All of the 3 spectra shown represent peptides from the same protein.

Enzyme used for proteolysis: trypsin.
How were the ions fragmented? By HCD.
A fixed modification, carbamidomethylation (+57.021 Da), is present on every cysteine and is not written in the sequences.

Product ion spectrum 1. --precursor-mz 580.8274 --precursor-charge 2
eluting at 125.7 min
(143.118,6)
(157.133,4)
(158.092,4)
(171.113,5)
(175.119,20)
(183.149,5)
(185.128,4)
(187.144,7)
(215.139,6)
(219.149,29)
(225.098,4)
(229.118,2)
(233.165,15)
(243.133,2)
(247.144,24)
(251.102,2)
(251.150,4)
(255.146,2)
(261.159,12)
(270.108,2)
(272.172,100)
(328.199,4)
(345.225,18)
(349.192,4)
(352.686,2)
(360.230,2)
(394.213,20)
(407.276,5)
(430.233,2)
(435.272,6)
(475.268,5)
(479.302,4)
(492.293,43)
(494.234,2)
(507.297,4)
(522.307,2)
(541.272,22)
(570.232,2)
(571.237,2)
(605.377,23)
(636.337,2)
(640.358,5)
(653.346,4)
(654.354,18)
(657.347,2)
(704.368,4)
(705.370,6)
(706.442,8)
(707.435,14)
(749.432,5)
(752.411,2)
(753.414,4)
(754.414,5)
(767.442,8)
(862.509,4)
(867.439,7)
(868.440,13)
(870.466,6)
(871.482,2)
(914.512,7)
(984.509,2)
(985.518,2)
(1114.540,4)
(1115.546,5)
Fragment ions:
y_1+	175.119
y_2+	272.172
y_5+	541.272
y_6+	654.354
y_7+	767.442
y_8+	914.512
b_2+	247.144
b_3+	394.213
b_4+	507.297
y_1-NH3+	158.092
y_2-NH3+	255.146
y_7-H2O+	749.432
a_2+	219.149
a_4+	479.302
int. FI-CO	233.165
int. FI	261.159
int. PGD	270.108
int. VFI	360.230
Rank 1: FVFIIPGDPR
How sure: 0.99
Lower-ranked matches: none found
Apparently also in the isolation window: LALHSMVDYTLFGIR (3+, m/z 579.31): b_2+ 185.128, y_3+ 345.225, b_4+ 435.272, y_4+ 492.293, b_5+ 522.307, y_5+ 605.377, b_6+ 653.346, b_7+ 752.411, b_8+ 867.439, y_8+ 984.509

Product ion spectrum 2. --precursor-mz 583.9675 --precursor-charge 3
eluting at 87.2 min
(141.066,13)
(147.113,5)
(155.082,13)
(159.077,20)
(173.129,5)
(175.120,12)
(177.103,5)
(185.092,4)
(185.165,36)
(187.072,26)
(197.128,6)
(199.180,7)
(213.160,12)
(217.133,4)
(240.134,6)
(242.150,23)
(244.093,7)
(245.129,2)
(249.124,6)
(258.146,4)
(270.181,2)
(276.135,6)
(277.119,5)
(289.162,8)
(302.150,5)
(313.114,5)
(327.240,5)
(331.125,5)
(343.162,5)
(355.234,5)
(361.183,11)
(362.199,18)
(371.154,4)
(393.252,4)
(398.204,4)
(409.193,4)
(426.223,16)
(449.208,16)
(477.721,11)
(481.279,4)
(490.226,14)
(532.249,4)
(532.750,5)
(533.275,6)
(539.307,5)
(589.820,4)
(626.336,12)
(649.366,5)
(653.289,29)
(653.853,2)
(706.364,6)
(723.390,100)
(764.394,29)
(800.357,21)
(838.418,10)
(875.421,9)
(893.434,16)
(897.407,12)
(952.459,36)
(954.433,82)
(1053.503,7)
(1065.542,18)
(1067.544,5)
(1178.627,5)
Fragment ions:
y_1+	175.120
y_2+	289.162
y_3+	426.223
y_4+	539.307
y_5+	626.336
y_6+	723.390
y_6++	362.199
y_7+	838.418
y_8+	952.459
y_9+	1065.542
y_9++	533.275
y_10+	1178.627
y_10++	589.820
y_12++	653.853
b_2+	187.072
b_3+	244.093
b_4+	331.125
y_3-NH3+	409.193
y_6-NH3+	706.364
b_4-H2O+	313.114
a_2+	159.077
int. PS	185.092
int. GSL-H2O	240.134
int. LGA	242.150
int. GSL	258.146
int. IND	343.162
int. LGAL	355.234
Rank 1: GEGSLGALINDPSIHNR
How sure: 0.99
Lower-ranked matches: none found
Apparently also in the isolation window: LVGPFYEGER (2+, m/z 583.80): b_2+ 213.160, b_3+ 270.181, y_3+ 361.183, y_4+ 490.226, y_5+ 653.289, y_6+ 800.357, y_7+ 897.407, y_8+ 954.433, y_9+ 1053.503

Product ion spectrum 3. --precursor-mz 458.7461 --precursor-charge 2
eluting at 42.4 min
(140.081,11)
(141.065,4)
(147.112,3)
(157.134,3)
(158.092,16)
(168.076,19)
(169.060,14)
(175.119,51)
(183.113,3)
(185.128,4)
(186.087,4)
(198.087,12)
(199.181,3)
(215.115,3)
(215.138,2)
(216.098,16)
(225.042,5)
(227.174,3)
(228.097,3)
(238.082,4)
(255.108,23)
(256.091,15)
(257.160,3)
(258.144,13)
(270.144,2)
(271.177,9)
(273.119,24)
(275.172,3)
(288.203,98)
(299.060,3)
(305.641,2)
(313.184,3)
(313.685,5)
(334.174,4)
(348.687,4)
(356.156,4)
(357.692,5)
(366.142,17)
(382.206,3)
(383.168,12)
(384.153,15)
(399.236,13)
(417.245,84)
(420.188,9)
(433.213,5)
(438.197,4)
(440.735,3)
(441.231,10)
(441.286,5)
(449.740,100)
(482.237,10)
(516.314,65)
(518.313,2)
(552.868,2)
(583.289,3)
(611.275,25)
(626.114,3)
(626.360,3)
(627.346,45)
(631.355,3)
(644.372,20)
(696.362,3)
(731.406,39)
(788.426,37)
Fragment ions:
y_1+	175.119
y_2+	288.203
y_3+	417.245
y_4+	516.314
y_5+	644.372
y_6+	731.406
y_7+	788.426
b_2+	186.087
b_3+	273.119
y_2-NH3+	271.177
y_3-H2O+	399.236
y_5-H2O+	626.360
y_5-NH3+	627.346
y_5-H2O++	313.685
y_6-NH3++	357.692
b_2-H2O+	168.076
b_2-NH3+	169.060
b_3-H2O+	255.108
b_3-NH3+	256.091
b_4-H2O+	383.168
b_4-NH3+	384.153
b_5-H2O+	482.237
b_6-H2O+	611.275
a_2+	158.092
p-H2O++	449.740
int. SQ-H2O	198.087
int. SQ	216.098
Rank 1: QGSQVEIR
How sure: 0.99
Lower-ranked matches: none found

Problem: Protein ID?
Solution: ABC transporter substrate-binding protein (B9G79_02405, A0A1Z3N540, Bdellovibrio bacteriovorus).

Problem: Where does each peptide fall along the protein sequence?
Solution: QGSQVEIR (96-103), FVFIIPGDPR (112-121), GEGSLGALINDPSIHNR (227-243).

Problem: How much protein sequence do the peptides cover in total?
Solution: 35 of the 271 residues, or 13%.